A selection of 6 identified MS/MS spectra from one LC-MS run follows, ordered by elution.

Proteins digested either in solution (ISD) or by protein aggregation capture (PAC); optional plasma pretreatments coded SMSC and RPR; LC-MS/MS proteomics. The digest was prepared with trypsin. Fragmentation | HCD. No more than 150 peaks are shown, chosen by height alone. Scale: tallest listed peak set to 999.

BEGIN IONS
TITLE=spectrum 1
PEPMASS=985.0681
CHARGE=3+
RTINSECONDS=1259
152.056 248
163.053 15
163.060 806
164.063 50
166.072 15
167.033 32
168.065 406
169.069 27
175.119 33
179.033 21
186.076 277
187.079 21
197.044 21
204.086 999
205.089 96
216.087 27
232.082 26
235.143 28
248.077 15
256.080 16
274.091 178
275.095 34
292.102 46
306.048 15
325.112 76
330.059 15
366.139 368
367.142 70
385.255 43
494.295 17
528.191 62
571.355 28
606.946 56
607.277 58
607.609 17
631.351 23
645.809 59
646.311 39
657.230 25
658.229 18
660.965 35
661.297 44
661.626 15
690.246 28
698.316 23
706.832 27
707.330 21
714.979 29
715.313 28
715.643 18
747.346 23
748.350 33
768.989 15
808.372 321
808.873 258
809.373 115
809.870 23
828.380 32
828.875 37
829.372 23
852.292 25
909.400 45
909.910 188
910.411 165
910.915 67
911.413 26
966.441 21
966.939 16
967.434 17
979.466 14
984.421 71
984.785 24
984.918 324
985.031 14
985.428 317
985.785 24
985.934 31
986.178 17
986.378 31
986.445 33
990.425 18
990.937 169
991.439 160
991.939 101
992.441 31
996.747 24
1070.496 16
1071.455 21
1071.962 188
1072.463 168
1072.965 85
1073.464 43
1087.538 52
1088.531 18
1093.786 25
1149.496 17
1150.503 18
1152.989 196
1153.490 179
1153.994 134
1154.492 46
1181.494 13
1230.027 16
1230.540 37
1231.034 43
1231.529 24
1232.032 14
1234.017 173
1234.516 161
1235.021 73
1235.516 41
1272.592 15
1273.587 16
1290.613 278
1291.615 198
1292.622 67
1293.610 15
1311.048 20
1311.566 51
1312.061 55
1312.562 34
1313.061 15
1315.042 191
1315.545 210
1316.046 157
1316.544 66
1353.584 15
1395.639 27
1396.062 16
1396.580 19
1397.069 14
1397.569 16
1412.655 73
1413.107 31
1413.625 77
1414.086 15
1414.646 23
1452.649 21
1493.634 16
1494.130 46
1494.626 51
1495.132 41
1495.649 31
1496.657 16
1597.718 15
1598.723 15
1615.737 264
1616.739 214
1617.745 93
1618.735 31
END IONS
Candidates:
#1 DNATDSVPLR, glycosylated (about 1865 Da of glycan, composition uncertain), taking the precursor as the M+1 isotope peak - 0.90
Annotation:
ion	m/z
y1	175.119
y3	385.255
y5	571.355
oxonium HexNAc-2H2O	168.065
oxonium HexNAc-H2O	186.076
oxonium HexNAc	204.086
oxonium HexHexNAc	366.139
oxonium Hex2HexNAc	528.191
Y1^2	645.809
Y2^2	747.346
Y3^2	828.380
Y4^2	909.400
Y5^2	990.425
Y0	1087.538
Y1	1290.613
oxonium HexNAc-2H2O isotope	169.069
oxonium HexNAc-H2O isotope	187.079
oxonium HexNAc isotope	205.089
oxonium HexHexNAc isotope	367.142
Y1^2 isotope	646.311
Y3^2 isotope	828.875
Y3^2 2nd isotope	829.372
Y1 isotope	1291.615
Y1 2nd isotope	1292.622

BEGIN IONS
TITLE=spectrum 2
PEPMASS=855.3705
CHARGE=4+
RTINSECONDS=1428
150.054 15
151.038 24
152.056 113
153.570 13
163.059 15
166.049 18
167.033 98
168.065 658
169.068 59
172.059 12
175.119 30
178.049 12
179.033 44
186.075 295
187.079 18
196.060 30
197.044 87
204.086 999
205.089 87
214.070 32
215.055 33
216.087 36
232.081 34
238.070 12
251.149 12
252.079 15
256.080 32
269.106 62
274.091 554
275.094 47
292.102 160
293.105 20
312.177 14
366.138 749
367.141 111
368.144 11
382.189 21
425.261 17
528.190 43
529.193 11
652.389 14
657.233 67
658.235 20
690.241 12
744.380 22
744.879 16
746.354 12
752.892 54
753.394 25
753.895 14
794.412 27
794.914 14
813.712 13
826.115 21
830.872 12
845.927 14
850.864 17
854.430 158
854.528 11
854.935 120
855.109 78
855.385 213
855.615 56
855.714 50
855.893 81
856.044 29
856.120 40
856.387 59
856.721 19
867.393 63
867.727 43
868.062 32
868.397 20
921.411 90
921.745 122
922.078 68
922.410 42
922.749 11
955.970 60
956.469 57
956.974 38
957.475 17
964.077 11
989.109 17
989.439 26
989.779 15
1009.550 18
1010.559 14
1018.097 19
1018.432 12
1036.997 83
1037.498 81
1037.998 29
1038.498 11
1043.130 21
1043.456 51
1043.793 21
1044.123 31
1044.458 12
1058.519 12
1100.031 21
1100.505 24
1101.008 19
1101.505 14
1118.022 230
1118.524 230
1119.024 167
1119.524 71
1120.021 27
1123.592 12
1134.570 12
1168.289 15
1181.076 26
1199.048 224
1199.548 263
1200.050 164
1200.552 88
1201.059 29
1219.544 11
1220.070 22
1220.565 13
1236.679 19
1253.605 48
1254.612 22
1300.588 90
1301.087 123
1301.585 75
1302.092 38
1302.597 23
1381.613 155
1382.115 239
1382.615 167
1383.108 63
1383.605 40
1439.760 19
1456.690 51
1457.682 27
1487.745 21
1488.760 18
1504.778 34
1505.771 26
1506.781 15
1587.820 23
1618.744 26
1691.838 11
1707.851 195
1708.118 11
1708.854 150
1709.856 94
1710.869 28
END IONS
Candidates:
#1 MHLN(+1913.68)GSNVQVLHR - 0.90
Mass error: +0.9 ppm
Annotation:
ion	m/z
y1	175.119
y2	312.177
y3	425.261
y5	652.389
y9	1009.550
y10	1123.592
y11	1236.679
b2	269.106
b3	382.189
oxonium HexNAc-2H2O	168.065
oxonium HexNAc-H2O	186.075
oxonium HexNAc	204.086
oxonium NeuAc-H2O	274.091
oxonium NeuAc	292.102
oxonium HexHexNAc	366.138
oxonium Hex2HexNAc	528.190
oxonium HexHexNAcNeuAc	657.233
Y0^2	752.892
Y2^2	955.970
Y3^2	1036.997
Y4^2	1118.022
Y5^2	1199.048
Y0	1504.778
Y1	1707.851
internal HL	251.149
oxonium HexNAc-2H2O isotope	169.068
oxonium HexNAc-H2O isotope	187.079
oxonium HexNAc isotope	205.089
oxonium NeuAc-H2O isotope	275.094
oxonium NeuAc isotope	293.105
oxonium HexHexNAc isotope	367.141
oxonium HexHexNAc 2nd isotope	368.144
oxonium Hex2HexNAc isotope	529.193
oxonium HexHexNAcNeuAc isotope	658.235
Y0^2 isotope	753.394
Y0^2 2nd isotope	753.895
Y2^2 isotope	956.469
Y2^2 2nd isotope	956.974
Y2^2 3rd isotope	957.475
y9 isotope	1010.559
Y3^2 isotope	1037.498
Y3^2 2nd isotope	1037.998
Y3^2 3rd isotope	1038.498
Y4^2 isotope	1118.524
Y4^2 2nd isotope	1119.024
Y4^2 3rd isotope	1119.524
Y5^2 isotope	1199.548
Y5^2 2nd isotope	1200.050
Y5^2 3rd isotope	1200.552
Y0 isotope	1505.771
Y0 2nd isotope	1506.781
Y1 isotope	1708.854
Y1 2nd isotope	1709.856
Y1 3rd isotope	1710.869

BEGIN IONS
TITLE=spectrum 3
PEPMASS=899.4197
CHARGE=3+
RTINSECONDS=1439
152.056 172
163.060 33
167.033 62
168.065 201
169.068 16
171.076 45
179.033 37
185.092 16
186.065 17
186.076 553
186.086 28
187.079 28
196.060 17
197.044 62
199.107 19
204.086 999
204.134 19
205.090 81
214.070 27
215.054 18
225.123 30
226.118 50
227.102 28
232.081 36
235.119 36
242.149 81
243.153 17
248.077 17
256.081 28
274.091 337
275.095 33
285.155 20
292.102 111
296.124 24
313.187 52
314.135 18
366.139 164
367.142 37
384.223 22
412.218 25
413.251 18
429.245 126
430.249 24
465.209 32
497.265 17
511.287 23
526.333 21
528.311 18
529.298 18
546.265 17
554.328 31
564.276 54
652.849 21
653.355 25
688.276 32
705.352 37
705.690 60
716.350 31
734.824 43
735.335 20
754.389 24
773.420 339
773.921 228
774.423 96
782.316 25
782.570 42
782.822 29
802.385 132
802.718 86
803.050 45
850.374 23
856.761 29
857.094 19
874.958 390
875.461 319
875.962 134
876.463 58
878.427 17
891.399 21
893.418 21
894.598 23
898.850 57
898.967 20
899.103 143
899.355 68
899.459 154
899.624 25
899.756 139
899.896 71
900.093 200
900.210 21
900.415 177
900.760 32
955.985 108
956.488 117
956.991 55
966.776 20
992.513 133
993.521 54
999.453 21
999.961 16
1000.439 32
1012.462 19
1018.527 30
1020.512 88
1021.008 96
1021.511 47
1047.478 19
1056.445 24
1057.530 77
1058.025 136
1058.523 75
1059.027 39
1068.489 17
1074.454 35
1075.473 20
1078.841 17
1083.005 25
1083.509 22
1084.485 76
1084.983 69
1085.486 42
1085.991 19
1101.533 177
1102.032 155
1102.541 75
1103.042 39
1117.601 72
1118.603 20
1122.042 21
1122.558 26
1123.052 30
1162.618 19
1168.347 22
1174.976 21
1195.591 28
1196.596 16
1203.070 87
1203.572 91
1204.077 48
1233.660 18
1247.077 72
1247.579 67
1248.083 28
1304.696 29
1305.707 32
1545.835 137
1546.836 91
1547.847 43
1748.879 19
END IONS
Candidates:
#1 LQAAGLPHT(+1150.40)EVPQGK - 0.90
Mass error: +1.4 ppm
Annotation:
ion	m/z
y2	204.134
y4	429.245
y5	528.311
y9	992.513
y11	1162.618
y12	1233.660
y13	1304.696
y13^2	652.849
b2	242.149
b3	313.187
b4	384.223
b6	554.328
b10	1018.527
b11	1117.601
y4-NH3	412.218
y5-NH3	511.287
y8-NH3	878.427
b2-NH3	225.123
a6	526.333
oxonium HexNAc-2H2O	168.065
oxonium HexNAc-H2O	186.076
oxonium HexNAc	204.086
oxonium NeuAc-H2O	274.091
oxonium NeuAc	292.102
oxonium HexHexNAc	366.139
Y0^2	773.420
Y1^2	874.958
Y0	1545.835
internal QG	186.086
internal PQ	226.118
internal PH	235.119
internal PHTE	465.209
internal PHTEV	564.276
oxonium HexNAc-2H2O isotope	169.068
oxonium HexNAc-H2O isotope	187.079
oxonium HexNAc isotope	205.090
b2 isotope	243.153
oxonium NeuAc-H2O isotope	275.095
oxonium HexHexNAc isotope	367.142
y4 isotope	430.249
y13^2 isotope	653.355
Y0^2 isotope	773.921
Y0^2 2nd isotope	774.423
Y1^2 isotope	875.461
Y1^2 2nd isotope	875.962
Y1^2 3rd isotope	876.463
y9 isotope	993.521
b11 isotope	1118.603
y13 isotope	1305.707
Y0 isotope	1546.836
Y0 2nd isotope	1547.847

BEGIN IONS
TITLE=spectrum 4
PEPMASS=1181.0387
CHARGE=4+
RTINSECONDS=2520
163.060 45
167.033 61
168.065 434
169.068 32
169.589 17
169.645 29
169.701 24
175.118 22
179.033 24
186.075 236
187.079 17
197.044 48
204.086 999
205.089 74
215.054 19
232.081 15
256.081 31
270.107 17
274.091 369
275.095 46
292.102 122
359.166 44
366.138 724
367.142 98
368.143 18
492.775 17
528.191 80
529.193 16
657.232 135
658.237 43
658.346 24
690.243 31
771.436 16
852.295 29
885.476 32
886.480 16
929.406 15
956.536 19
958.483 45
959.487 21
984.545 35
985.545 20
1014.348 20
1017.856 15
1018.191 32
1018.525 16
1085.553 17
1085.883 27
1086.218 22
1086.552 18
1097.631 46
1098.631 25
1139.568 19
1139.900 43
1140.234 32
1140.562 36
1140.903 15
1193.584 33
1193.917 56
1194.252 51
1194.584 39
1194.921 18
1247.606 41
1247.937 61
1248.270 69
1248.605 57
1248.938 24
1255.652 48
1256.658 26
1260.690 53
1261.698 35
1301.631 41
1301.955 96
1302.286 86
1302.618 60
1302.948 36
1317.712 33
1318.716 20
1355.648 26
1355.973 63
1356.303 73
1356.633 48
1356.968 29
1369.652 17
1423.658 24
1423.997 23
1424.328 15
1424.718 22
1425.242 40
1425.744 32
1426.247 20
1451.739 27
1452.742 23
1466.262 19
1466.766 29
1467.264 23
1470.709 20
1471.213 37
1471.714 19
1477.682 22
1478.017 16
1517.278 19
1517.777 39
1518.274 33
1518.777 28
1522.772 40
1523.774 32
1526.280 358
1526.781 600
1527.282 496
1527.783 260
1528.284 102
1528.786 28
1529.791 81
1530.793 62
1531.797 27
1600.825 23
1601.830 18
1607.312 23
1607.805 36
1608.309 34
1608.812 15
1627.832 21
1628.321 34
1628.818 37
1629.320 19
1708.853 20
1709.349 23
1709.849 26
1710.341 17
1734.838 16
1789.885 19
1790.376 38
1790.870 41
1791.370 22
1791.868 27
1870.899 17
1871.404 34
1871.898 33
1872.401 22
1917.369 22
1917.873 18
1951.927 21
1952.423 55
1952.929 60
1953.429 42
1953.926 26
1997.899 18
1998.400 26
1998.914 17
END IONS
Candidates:
#1 RSDSVILNVLYGPDAPTISPLN(+1872.65)TSYR - 0.90
Mass error: -0.3 ppm
Annotation:
ion	m/z
y1	175.118
b3	359.166
b6	658.346
b7	771.436
b8	885.476
b9	984.545
b9^2	492.775
b10	1097.631
b11	1260.690
b12	1317.712
b14	1529.791
b15	1600.825
y16-NH3	1734.838
oxonium HexNAc-2H2O	168.065
oxonium HexNAc-H2O	186.075
oxonium HexNAc	204.086
oxonium NeuAc-H2O	274.091
oxonium NeuAc	292.102
oxonium HexHexNAc	366.138
oxonium Hex2HexNAc	528.191
oxonium HexHexNAcNeuAc	657.232
Y1^3	1017.856
Y2^3	1085.553
Y3^3	1139.568
Y4^3	1193.584
Y5^3	1247.606
Y1^2	1526.280
Y2^2	1627.832
Y3^2	1708.853
Y4^2	1789.885
Y5^2	1870.899
internal GPD	270.107
oxonium HexNAc-2H2O isotope	169.068
oxonium HexNAc-H2O isotope	187.079
oxonium HexNAc isotope	205.089
oxonium NeuAc-H2O isotope	275.095
oxonium HexHexNAc isotope	367.142
oxonium HexHexNAc 2nd isotope	368.143
oxonium Hex2HexNAc isotope	529.193
oxonium HexHexNAcNeuAc isotope	658.237
b8 isotope	886.480
b9 isotope	985.545
Y1^3 isotope	1018.191
Y1^3 2nd isotope	1018.525
Y2^3 isotope	1085.883
Y2^3 2nd isotope	1086.218
Y2^3 3rd isotope	1086.552
b10 isotope	1098.631
Y3^3 isotope	1139.900
Y3^3 2nd isotope	1140.234
Y3^3 3rd isotope	1140.562
Y4^3 isotope	1193.917
Y4^3 2nd isotope	1194.252
Y4^3 3rd isotope	1194.584
Y5^3 isotope	1247.937
Y5^3 2nd isotope	1248.270
Y5^3 3rd isotope	1248.605
b11 isotope	1261.698
b12 isotope	1318.716
Y1^2 isotope	1526.781
Y1^2 2nd isotope	1527.282
Y1^2 3rd isotope	1527.783
b14 isotope	1530.793
b14 2nd isotope	1531.797
b15 isotope	1601.830
Y2^2 isotope	1628.321
Y2^2 2nd isotope	1628.818
Y2^2 3rd isotope	1629.320
Y3^2 isotope	1709.349
Y3^2 2nd isotope	1709.849
Y3^2 3rd isotope	1710.341
Y4^2 isotope	1790.376
Y4^2 2nd isotope	1790.870
Y4^2 3rd isotope	1791.370
Y5^2 isotope	1871.404
Y5^2 2nd isotope	1871.898
Y5^2 3rd isotope	1872.401

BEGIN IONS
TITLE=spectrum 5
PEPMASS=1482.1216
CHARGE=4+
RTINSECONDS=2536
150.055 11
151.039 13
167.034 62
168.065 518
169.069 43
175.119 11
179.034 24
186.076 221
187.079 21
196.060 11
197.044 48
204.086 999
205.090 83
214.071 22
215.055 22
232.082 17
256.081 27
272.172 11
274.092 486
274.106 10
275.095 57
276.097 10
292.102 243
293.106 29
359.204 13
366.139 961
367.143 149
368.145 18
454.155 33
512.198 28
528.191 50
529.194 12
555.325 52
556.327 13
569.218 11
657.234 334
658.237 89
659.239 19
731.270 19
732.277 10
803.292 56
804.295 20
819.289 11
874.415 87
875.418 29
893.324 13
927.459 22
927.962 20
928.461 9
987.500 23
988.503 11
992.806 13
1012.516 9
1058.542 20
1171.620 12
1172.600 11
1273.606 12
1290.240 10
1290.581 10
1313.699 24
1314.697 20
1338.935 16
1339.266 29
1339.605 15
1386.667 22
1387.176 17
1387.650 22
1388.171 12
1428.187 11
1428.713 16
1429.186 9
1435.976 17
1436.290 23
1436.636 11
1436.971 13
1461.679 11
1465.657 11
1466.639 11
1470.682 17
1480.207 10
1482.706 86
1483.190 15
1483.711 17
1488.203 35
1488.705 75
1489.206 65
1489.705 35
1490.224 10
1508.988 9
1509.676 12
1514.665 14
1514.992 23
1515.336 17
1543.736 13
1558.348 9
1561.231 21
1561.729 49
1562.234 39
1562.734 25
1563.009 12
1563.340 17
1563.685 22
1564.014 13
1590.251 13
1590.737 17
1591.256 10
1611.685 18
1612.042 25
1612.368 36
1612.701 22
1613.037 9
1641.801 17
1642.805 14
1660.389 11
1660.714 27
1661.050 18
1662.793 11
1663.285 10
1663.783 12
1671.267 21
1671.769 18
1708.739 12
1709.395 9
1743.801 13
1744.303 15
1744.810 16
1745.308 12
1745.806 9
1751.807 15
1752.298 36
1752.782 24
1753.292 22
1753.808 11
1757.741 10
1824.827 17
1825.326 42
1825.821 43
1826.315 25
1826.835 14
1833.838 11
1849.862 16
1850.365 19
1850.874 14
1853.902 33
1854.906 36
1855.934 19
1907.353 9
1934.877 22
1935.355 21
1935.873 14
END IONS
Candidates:
#1 NISDGFDGIPDNVDAALALPAHSYSGR, glycosylated (about 3153 Da of glycan, composition uncertain) - 0.90
Annotation:
ion	m/z
y1	175.119
y8	874.415
y9	987.500
y10	1058.542
y11	1171.620
y13	1313.699
y14	1428.713
y18	1853.902
y18^2	927.459
oxonium HexNAc-2H2O	168.065
oxonium HexNAc-H2O	186.076
oxonium HexNAc	204.086
oxonium NeuAc-H2O	274.092
oxonium NeuAc	292.102
oxonium HexHexNAc	366.139
oxonium HexHexNAcFuc	512.198
oxonium Hex2HexNAc	528.191
oxonium HexHexNAcNeuAc	657.234
Y0^2	1386.667
Y1^2	1488.203
Y1+Fuc^2	1561.231
Y4^2	1751.807
oxonium HexNAc-2H2O isotope	169.069
oxonium HexNAc-H2O isotope	187.079
oxonium HexNAc isotope	205.090
oxonium NeuAc-H2O isotope	275.095
oxonium NeuAc-H2O 2nd isotope	276.097
oxonium NeuAc isotope	293.106
oxonium HexHexNAc isotope	367.143
oxonium HexHexNAc 2nd isotope	368.145
oxonium Hex2HexNAc isotope	529.194
oxonium HexHexNAcNeuAc isotope	658.237
oxonium HexHexNAcNeuAc 2nd isotope	659.239
y8 isotope	875.418
y18^2 isotope	927.962
y18^2 2nd isotope	928.461
y9 isotope	988.503
y13 isotope	1314.697
Y0^2 isotope	1387.176
Y1^2 isotope	1488.705
Y1^2 2nd isotope	1489.206
Y1^2 3rd isotope	1489.705
Y1+Fuc^2 isotope	1561.729
Y1+Fuc^2 2nd isotope	1562.234
Y1+Fuc^2 3rd isotope	1562.734
Y4^2 isotope	1752.298
y18 isotope	1854.906

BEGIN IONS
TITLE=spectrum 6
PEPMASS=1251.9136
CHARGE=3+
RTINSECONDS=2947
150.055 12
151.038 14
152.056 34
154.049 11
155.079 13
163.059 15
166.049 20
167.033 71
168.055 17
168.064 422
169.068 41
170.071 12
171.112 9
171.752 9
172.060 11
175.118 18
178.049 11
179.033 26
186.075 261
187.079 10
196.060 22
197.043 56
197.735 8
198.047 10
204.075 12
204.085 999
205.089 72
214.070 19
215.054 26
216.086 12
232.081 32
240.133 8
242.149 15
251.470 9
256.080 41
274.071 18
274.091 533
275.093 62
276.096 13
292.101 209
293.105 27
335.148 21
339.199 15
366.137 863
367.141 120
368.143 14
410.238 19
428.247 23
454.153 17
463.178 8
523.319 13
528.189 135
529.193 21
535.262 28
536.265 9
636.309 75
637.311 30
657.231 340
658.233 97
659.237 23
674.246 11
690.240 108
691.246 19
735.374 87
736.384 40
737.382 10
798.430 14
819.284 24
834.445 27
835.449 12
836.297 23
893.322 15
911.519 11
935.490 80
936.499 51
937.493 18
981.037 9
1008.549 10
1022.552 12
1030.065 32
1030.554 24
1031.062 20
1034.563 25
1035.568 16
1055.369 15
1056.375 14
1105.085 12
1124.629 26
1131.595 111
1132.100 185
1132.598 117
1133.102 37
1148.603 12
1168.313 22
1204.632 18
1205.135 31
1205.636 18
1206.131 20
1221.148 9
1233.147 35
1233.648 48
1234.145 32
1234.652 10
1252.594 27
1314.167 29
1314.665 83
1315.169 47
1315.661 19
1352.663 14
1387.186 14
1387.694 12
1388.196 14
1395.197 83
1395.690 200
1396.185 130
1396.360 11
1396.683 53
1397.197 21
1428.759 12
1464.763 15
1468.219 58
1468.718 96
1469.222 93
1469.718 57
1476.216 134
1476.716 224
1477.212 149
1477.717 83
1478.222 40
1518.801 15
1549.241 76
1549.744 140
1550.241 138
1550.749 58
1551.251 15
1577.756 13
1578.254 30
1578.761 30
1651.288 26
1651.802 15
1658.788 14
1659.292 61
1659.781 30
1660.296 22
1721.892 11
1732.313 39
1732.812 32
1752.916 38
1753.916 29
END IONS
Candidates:
#1 GIASVLQELN(+1694.60)VTVVTSLC(+57.02)R - 0.90
Mass error: +0.5 ppm
Annotation:
ion	m/z
y1	175.118
y2	335.148
y4	535.262
y5	636.309
y6	735.374
y7	834.445
y8	935.490
y9	1034.563
y10	1148.603
b3	242.149
b5	428.247
b8	798.430
b9	911.519
b11	1124.629
b5-H2O	410.238
b6-H2O	523.319
oxonium HexNAc-2H2O	168.064
oxonium HexNAc-H2O	186.075
oxonium HexNAc	204.085
oxonium NeuAc-H2O	274.091
oxonium NeuAc	292.101
oxonium HexHexNAc	366.137
oxonium Hex2HexNAc	528.189
oxonium HexHexNAcNeuAc	657.231
Y0^2	1030.065
Y1+Fuc^2	1204.632
Y2^2	1233.147
Y3^2	1314.167
Y4^2	1395.197
Y5^2	1476.216
oxonium HexNAc-2H2O isotope	169.068
oxonium HexNAc-2H2O 2nd isotope	170.071
oxonium HexNAc-H2O isotope	187.079
oxonium HexNAc isotope	205.089
oxonium NeuAc-H2O isotope	275.093
oxonium NeuAc-H2O 2nd isotope	276.096
oxonium NeuAc isotope	293.105
oxonium HexHexNAc isotope	367.141
oxonium HexHexNAc 2nd isotope	368.143
oxonium Hex2HexNAc isotope	529.193
y4 isotope	536.265
y5 isotope	637.311
oxonium HexHexNAcNeuAc isotope	658.233
oxonium HexHexNAcNeuAc 2nd isotope	659.237
y6 isotope	736.384
y6 2nd isotope	737.382
y7 isotope	835.449
y8 isotope	936.499
y9 isotope	1035.568
Y1+Fuc^2 isotope	1205.135
Y1+Fuc^2 2nd isotope	1205.636
Y1+Fuc^2 3rd isotope	1206.131
Y2^2 isotope	1233.648
Y2^2 2nd isotope	1234.145
Y2^2 3rd isotope	1234.652
Y3^2 isotope	1314.665
Y3^2 2nd isotope	1315.169
Y3^2 3rd isotope	1315.661
Y4^2 isotope	1395.690
Y4^2 2nd isotope	1396.185
Y4^2 3rd isotope	1396.683
Y5^2 isotope	1476.716
Y5^2 2nd isotope	1477.212
Y5^2 3rd isotope	1477.717